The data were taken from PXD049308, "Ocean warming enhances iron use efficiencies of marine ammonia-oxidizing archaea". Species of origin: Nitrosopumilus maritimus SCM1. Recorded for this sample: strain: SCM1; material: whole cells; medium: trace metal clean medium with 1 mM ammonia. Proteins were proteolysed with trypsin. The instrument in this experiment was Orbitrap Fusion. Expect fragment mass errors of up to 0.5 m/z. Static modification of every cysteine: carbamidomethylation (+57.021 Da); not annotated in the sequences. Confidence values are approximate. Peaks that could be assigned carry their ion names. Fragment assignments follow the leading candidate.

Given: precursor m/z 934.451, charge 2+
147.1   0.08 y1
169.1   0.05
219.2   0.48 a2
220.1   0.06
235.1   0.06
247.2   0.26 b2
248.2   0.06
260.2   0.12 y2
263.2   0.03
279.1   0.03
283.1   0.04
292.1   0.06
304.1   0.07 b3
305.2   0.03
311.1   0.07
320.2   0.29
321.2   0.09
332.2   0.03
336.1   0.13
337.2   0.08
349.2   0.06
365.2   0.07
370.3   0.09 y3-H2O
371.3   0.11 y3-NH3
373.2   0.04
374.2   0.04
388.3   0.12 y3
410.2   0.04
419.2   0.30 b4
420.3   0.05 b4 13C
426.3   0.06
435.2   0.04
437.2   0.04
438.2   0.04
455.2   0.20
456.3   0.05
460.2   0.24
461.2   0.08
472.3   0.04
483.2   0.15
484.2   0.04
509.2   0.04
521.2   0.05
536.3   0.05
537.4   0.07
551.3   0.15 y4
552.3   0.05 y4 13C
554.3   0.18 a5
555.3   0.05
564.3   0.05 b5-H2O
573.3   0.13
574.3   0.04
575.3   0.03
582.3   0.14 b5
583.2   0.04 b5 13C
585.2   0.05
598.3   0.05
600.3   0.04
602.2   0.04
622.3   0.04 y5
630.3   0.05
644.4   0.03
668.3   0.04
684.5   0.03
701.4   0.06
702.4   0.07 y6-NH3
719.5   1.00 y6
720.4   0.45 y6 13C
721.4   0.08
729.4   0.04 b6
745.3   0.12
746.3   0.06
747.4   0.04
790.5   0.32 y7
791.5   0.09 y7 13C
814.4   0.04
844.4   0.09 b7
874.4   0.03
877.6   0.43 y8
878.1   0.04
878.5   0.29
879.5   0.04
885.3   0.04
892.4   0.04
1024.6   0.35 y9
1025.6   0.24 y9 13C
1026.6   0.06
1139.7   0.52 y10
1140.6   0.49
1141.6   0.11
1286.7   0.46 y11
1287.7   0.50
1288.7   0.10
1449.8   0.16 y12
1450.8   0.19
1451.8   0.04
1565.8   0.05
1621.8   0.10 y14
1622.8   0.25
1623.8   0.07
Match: VFGDYFDFSAPAYQIK (firm)
Calculated monoisotopic mass: 1866.8829 Da
Explained intensity: 53%
Precursor neutral mass: 1866.887 Da
Stretches of unproven order: V1-F2